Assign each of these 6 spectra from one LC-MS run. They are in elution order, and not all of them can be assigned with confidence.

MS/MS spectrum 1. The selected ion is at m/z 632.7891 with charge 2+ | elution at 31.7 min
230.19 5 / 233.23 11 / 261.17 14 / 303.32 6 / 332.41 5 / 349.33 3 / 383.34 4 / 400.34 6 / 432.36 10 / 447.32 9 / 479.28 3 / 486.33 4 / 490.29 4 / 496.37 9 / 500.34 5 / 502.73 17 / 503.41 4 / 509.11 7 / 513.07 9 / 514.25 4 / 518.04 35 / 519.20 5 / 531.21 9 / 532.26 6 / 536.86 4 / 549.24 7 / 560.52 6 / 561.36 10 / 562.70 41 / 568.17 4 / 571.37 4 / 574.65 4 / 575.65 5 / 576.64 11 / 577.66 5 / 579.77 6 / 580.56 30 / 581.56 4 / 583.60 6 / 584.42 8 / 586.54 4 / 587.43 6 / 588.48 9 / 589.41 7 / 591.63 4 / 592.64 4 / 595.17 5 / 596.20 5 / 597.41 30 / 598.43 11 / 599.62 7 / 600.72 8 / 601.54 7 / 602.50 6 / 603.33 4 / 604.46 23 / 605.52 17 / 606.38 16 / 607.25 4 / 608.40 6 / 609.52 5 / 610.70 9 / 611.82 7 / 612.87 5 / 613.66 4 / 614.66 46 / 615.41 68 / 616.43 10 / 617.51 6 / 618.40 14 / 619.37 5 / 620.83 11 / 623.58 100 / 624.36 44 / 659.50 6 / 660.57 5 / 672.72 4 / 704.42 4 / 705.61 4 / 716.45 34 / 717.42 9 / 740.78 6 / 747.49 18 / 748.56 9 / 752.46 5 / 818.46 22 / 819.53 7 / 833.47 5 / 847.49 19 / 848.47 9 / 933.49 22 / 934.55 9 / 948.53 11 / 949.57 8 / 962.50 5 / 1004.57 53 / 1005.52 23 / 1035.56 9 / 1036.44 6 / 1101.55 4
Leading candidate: LFADAEE(+57.02)EQR 40% or LFADAE(+57.02)EEQR 35%
The site of the modification is ambiguous.
Labelled peaks for the first candidate:
233.23  a2
261.17  b2
303.32  y2
332.41  b3
432.36  y3
447.32  b4
500.34  b5-H2O
502.73  y8^2
576.64  y9^2
618.40  y4
623.58  parent-H2O^2
747.49  y5
748.56  y5 13C
818.46  y6
819.53  y6 13C
833.47  b7
933.49  y7
934.55  y7 13C
962.50  b8
1004.57  y8
1005.52  y8 13C

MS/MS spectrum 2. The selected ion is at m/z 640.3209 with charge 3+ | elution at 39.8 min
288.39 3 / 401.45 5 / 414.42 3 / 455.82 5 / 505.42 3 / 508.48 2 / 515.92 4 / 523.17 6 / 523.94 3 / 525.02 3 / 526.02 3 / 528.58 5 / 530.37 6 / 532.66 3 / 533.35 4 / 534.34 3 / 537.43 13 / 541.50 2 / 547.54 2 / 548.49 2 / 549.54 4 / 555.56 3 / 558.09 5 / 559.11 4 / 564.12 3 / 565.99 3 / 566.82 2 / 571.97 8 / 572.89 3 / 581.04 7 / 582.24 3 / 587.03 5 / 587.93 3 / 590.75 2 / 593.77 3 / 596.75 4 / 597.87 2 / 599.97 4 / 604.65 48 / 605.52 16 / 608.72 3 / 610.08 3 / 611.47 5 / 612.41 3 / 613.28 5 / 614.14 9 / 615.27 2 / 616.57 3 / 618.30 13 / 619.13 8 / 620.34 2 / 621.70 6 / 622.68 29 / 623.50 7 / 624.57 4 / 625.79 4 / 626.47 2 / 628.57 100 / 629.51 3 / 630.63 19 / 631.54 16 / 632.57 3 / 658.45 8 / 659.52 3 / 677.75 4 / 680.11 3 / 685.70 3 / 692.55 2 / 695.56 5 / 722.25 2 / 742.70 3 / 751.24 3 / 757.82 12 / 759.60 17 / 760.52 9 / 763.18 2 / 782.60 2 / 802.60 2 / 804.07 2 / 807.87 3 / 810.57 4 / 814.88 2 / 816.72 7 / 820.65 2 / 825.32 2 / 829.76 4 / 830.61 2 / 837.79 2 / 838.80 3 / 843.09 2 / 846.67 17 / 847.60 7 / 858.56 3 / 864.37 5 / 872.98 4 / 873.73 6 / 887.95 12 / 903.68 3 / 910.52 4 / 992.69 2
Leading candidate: IIQH(+57.02)C(+57.02)SNYSTQELLR 85%
Labelled peaks:
288.39  y2
401.45  y3
530.37  y4
537.43  b8^2
658.45  y5
659.52  y5 13C
759.60  y6
760.52  y6 13C
846.67  y7
847.60  y7 13C
910.52  b7

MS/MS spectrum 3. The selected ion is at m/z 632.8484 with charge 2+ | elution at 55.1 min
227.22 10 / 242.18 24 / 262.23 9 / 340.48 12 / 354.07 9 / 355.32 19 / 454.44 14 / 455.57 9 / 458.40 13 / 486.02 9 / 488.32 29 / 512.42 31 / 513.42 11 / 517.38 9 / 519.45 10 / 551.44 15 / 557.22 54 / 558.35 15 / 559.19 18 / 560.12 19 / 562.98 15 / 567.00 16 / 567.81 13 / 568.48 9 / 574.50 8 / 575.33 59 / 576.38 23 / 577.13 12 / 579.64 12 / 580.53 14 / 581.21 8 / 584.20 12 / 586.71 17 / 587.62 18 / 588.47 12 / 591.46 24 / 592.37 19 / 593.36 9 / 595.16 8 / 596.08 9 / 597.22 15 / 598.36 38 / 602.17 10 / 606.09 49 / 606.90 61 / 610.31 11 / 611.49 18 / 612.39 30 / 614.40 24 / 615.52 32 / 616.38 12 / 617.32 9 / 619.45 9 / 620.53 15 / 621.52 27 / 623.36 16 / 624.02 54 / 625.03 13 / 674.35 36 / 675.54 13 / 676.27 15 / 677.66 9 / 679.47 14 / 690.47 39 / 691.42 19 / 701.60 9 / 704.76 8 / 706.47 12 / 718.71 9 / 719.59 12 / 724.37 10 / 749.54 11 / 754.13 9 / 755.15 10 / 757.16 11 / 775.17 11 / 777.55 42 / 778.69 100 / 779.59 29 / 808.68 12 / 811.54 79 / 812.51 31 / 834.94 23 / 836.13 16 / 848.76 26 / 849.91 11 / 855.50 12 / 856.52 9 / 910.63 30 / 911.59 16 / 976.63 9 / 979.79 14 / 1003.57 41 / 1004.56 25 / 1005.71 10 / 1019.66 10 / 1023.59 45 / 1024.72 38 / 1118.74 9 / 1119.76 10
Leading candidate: LQLVHVSPEDK 99%
Labelled peaks:
242.18  b2
262.23  y2
355.32  b3
454.44  b4
488.32  y4
512.42  y9^2
575.33  y5
576.38  y5 13C
591.46  b5
624.02  parent-H2O^2
674.35  y6
675.54  y6 13C
690.47  b6
691.42  b6 13C
777.55  b7
811.54  y7
812.51  y7 13C
910.63  y8
911.59  y8 13C
1003.57  b9
1004.56  b9 13C
1023.59  y9
1118.74  b10

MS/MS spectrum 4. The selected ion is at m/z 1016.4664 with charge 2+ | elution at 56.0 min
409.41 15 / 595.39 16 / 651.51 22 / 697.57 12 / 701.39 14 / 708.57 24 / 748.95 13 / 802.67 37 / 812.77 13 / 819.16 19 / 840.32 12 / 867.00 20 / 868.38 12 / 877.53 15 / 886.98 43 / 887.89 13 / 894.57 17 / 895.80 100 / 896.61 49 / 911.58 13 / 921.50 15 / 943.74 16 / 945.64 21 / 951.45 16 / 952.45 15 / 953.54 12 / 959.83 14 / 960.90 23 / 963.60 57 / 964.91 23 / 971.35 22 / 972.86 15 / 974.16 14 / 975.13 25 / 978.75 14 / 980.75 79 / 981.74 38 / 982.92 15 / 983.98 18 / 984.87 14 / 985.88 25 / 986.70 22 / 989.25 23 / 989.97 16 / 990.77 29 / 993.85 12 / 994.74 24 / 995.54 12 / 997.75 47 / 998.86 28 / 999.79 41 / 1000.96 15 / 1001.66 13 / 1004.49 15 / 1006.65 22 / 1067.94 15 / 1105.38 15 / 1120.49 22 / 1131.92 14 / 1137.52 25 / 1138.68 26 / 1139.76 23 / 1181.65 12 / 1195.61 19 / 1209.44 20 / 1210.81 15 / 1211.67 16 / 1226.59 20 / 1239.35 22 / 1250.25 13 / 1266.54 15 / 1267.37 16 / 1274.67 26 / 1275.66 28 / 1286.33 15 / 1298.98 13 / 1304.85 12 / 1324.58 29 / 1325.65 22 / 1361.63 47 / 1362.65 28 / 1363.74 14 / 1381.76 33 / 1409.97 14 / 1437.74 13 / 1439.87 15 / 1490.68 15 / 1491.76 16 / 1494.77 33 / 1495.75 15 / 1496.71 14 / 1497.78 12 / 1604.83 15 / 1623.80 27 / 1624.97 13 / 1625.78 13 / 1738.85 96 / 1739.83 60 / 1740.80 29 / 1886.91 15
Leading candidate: IEWLESHQDADIE(+57.02)DFK 30% or IEWLESHQDAD(+57.02)IEDFK 15% or IEWLESHQD(+57.02)ADIEDFK 10% or IEWLESHQDADIED(+57.02)FK 5%
The site of the modification is ambiguous.
Labelled peaks for the first candidate:
409.41  y3
595.39  y4
708.57  y5
802.67  y13^2
877.53  b7-H2O or y7-NH3
894.57  y7
895.80  y14^2 or b7
1120.49  b9-H2O or y9-NH3
1137.52  y9
1138.68  b9
1139.76  b9 13C
1209.44  b10
1274.67  y10
1324.58  b11
1325.65  b11 13C
1361.63  y11
1362.65  y11 13C
1437.74  b12
1490.68  y12
1491.76  y12 13C
1623.80  b13
1624.97  b13 13C
1738.85  b14
1739.83  b14 13C

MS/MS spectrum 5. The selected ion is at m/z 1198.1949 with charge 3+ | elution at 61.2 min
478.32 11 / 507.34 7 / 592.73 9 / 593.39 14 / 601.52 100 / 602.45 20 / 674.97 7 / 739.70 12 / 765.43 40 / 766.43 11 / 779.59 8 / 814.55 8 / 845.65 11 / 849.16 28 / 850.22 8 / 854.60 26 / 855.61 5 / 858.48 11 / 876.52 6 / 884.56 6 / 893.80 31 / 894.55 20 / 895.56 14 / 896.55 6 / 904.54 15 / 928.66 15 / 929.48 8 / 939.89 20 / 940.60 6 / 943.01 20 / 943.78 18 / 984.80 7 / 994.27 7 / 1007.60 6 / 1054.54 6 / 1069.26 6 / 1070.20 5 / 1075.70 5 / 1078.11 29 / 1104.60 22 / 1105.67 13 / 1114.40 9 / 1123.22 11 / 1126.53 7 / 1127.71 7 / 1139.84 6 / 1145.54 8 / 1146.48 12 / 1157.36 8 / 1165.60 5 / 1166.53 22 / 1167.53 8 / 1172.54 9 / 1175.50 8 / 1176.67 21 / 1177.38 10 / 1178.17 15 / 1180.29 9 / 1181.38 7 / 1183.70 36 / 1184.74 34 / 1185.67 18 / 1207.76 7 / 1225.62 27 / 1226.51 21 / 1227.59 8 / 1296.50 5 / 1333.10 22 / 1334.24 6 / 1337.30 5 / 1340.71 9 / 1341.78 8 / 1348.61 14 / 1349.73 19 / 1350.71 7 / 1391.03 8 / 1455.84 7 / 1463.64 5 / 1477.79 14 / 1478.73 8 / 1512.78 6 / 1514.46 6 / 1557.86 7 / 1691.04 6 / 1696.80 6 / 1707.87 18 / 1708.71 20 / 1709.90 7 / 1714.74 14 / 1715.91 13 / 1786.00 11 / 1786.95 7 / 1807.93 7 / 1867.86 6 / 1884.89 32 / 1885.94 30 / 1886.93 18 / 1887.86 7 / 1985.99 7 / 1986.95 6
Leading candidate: LGLGIDEDDPTVDDTSAAVTEEM(+15.99)PPLEGDDDTSR selected as M+1 65%
Labelled peaks:
478.32  y4
593.39  y5
601.52  y11^2
674.97  y12^2
739.70  y13^2
765.43  y7
766.43  y7 13C
849.16  b17-H2O^2
854.60  y15^2
876.52  y8-H2O
884.56  b18-H2O^2
893.80  b18^2
928.66  b9
929.48  b9 13C
939.89  y17^2
943.01  b19^2
984.80  b20-H2O^2
1069.26  y20^2
1104.60  y10
1105.67  y10 13C
1183.70  y22^2 or y11-H2O
1207.76  b12-H2O
1225.62  b12
1226.51  b12 13C
1340.71  b13
1341.78  b13 13C
1348.61  y12
1349.73  b26^2
1455.84  b14
1477.79  y13
1478.73  y13 13C
1557.86  b30^2
1696.80  b17-H2O
1707.87  y15
1708.71  y15 13C
1714.74  b17
1715.91  b17 13C
1786.00  b18
1786.95  b18 13C
1884.89  b19
1885.94  b19 13C
1985.99  b20
1986.95  b20 13C

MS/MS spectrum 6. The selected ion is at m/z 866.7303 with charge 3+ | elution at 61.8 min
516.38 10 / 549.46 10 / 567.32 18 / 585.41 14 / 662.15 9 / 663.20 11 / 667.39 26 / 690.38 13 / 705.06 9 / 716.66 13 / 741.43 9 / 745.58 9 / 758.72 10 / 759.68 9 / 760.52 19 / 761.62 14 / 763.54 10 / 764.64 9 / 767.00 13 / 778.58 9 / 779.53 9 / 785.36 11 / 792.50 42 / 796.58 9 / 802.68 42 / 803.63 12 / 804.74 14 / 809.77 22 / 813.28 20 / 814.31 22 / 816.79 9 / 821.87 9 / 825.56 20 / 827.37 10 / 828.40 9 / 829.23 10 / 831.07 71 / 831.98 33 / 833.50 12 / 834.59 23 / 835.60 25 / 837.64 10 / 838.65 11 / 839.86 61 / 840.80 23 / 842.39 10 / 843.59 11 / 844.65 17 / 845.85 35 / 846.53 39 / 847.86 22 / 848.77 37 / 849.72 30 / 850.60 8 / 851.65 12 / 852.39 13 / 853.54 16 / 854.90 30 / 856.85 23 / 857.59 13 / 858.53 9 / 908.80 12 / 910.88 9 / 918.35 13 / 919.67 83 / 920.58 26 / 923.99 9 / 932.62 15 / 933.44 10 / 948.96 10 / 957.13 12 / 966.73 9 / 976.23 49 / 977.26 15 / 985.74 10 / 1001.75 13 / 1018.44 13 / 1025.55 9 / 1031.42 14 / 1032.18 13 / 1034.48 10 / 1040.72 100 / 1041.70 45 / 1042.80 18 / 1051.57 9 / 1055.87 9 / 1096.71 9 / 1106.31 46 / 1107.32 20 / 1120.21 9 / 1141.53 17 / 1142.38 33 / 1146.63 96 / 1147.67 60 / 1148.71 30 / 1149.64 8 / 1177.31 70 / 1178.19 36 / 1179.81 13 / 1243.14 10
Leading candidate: LMAAMEIFSAQQQEDIKDEDER selected as M+1 30% or LMAAMEIFSAQQQ(+0.98)EDIKDEDER 20% or LMAAMEIFSAQQ(+0.98)QEDIKDEDER 15% or LMAAMEIFSAQ(+0.98)QQEDIKDEDER 15%
Labelled peaks for the first candidate:
663.20  y5
767.00  y12^2
802.68  y13^2
845.85  y14^2
919.67  y15^2
976.23  y16^2
1025.55  b18^2
1040.72  y17^2
1106.31  y18^2
1141.53  y19^2
1177.31  y20^2

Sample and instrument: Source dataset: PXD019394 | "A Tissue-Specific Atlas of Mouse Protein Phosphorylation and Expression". Sampled organism(s): Mus musculus. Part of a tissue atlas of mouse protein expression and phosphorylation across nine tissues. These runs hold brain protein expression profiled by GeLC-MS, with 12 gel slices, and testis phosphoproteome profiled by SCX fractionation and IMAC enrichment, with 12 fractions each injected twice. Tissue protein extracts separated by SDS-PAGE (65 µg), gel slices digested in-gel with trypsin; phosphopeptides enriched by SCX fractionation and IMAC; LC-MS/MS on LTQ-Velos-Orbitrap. The sample: run type: fraction series; material: brain; extract: whole proteome, in-gel tryptic digest; fraction: 6. The peptides result from digestion with trypsin. MS2 fragmentation method: CID. MS2 resolution: low (0.5 m/z tolerance).